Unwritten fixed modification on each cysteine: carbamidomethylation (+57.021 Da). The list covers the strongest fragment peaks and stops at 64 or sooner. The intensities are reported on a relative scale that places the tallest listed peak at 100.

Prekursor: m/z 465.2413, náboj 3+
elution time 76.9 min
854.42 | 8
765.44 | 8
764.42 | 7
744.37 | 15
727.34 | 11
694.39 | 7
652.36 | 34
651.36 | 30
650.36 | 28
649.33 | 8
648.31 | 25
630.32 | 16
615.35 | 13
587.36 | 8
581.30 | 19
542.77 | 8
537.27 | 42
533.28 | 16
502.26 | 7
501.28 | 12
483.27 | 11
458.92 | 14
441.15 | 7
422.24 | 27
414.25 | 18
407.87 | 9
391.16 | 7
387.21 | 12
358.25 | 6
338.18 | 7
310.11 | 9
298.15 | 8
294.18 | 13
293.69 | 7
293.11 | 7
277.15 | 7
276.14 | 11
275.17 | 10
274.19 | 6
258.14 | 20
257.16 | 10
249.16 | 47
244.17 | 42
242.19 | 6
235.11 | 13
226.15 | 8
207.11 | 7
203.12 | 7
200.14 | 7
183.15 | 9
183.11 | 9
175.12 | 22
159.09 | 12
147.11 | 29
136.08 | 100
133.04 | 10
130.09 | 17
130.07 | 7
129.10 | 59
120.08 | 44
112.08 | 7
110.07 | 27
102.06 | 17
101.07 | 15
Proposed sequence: KWVSENLDFQK
Estimated confidence: very high, 99%
PTMs: none | Formula: C64H96N16O19 | Intensity explained: 40% | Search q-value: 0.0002
Ions assigned:
147.11 y1
275.17 y2
422.24 y3
537.27 y4
650.36 y5
414.25 b3
501.28 b4
630.32 b5
744.37 b6
129.10 y1-H2O
130.09 y1-NH3
257.16 y2-H2O
258.14 y2-NH3
298.15 b2-NH3
483.27 b4-H2O
727.34 b6-NH3
391.16 internal DFQ
101.07 imm. Q
102.06 imm. E
120.08 imm. F
159.09 imm. W

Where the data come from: Organism(s): Mus musculus. Conditions of this sample: genotype: wild type; material: intestine; extract: integral membrane fraction (carbonate-extracted); time: adult. Protein cleavage by trypsin.